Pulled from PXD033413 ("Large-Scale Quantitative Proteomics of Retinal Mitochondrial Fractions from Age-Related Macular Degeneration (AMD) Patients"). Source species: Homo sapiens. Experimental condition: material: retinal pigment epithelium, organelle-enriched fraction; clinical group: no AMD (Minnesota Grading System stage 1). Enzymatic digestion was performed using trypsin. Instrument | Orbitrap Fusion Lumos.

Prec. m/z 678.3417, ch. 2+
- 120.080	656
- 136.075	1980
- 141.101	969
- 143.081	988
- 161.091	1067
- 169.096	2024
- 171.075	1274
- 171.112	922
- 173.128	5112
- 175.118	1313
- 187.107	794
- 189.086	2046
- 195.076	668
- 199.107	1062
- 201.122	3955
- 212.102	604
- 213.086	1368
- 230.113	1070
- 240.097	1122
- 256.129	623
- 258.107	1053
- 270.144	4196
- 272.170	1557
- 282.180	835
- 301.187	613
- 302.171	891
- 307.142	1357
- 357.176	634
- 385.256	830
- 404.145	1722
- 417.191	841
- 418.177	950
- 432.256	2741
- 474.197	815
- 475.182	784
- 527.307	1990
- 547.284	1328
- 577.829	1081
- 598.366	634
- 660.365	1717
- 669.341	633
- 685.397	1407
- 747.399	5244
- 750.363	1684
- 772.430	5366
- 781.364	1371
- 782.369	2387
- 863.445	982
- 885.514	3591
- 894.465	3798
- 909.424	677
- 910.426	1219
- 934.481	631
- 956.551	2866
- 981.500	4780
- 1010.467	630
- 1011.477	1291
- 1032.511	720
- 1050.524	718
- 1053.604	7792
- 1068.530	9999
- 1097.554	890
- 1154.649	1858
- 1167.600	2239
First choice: STVSSFSLDSVAR (prob. 0.99)
Theoretical neutral mass: 1354.6729 Da; Precursor mass error: -3.0 ppm; Cleavages seen: 9 of 12; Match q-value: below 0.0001; Protein: ATP-binding cassette sub-family A member 2 (ABCA2, Q9BZC7); Location: 144-156; Taxon: Homo sapiens; Observed mass: 1354.669 Da; Residues the ladder does not order: S1-T2, S10-A12
Peak annotations: 120.080 imm(F), 161.091 a2+, 171.075 b2-H2O+, 175.118 y1+, 189.086 b2+, 270.144 b3-H2O+, 357.176 b4-H2O+, 432.256 y4+, 547.284 y5+, 660.365 y6+, 669.341 precursor-H2O++, 747.399 y7+, 894.465 y8+, 981.500 y9+, 1050.524 y10-H2O+, 1068.530 y10+, 1167.600 y11+
Further peaks fit a co-eluting peptide: TVTPALSSNVLPR/2 at m/z 677.89, with 201.122 b2+, 272.170 y2+, 302.171 b3+, 385.256 y3+, 598.366 y5+, 685.397 y6+, 772.430 y7+, 885.514 y8+, 956.551 y9+, 1053.604 y10+, 1154.649 y11+